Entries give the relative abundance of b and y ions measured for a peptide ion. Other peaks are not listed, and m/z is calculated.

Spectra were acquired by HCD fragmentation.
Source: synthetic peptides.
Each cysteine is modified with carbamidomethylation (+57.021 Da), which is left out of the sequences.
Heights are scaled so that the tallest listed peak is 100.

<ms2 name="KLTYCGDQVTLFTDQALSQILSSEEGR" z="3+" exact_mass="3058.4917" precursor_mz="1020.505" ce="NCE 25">
<MZ>175.119 232.140 242.186 343.234 361.183 490.226 506.297 577.258 583.779 609.820 640.321 664.290 713.855 764.379 777.374 817.405 821.893 890.458 890.939 921.441 947.481 966.435 977.983 1018.516 1065.503 1085.528 1105.548 1142.070 1166.551 1198.612 1218.632 1277.608 1279.635 1289.670 1426.703 1527.751 1532.755</MZ>
<abundance>10 21 5 3 13 18 4 43 7 2 3 100 5 5 73 3 4 41 4 29 4 6 7 31 18 7 63 10 10 3 34 3 22 14 11 4 7</abundance>
<assignment>"y1" "y2" "b2" "b3" "y3" "y4" "b4" "y5" "b10++" "y11++" "b11++" "y6" "b12++" "b13++" "y7" "y15++" "b14++" "y8" "y16++" "b16++" "y17++" "b8" "b17++" "y9" "b9" "b19++" "y10" "b20++" "b10" "b21++" "y11" "y23++" "b11" "y12" "b12" "b13" "y14"</assignment>
</ms2>

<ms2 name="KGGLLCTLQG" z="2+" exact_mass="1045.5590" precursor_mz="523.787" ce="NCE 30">
<MZ>204.098 315.176 317.182 356.229 365.699 418.230 422.241 469.313 578.260 629.344 730.392 843.476</MZ>
<abundance>48 7 5 9 9 3 5 29 4 22 96 100</abundance>
<assignment>"y2" "b6++" "y3" "b4" "b7++" "y4" "b8++" "b5" "y5" "b6" "b7" "b8"</assignment>
</ms2>

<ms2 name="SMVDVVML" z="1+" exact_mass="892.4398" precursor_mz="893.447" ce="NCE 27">
<MZ>219.080 263.142 318.148 362.211 433.175 532.244 631.312 762.352</MZ>
<abundance>27 10 16 3 82 100 45 9</abundance>
<assignment>"b2" "y2" "b3" "y3" "b4" "b5" "b6" "b7"</assignment>
</ms2>

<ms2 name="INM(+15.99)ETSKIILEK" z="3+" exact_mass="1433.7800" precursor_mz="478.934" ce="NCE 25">
<MZ>147.113 228.134 251.665 276.155 308.207 372.255 375.170 389.239 410.697 415.771 466.295 467.239 502.324 504.212 523.781 530.816 580.323 604.334 605.260 615.408 644.844 661.355 692.292 743.503 820.387 830.535 931.582 933.471 1046.555 1060.625</MZ>
<abundance>4 4 1 2 1 1 1 4 1 1 3 1 4 1 1 4 1 27 1 3 1 100 1 1 1 1 1 1 1 1</abundance>
<assignment>"y1" "b2" "y4++" "y2" "y5++" "y6++" "b3" "y3" "b7++" "y7++" "y8++" "b8++" "y4" "b4" "b9++" "y9++" "b10++" "y10++" "b5" "y5" "b11++" "y11++" "b6" "y6" "b7" "y7" "y8" "b8" "b9" "y9"</assignment>
</ms2>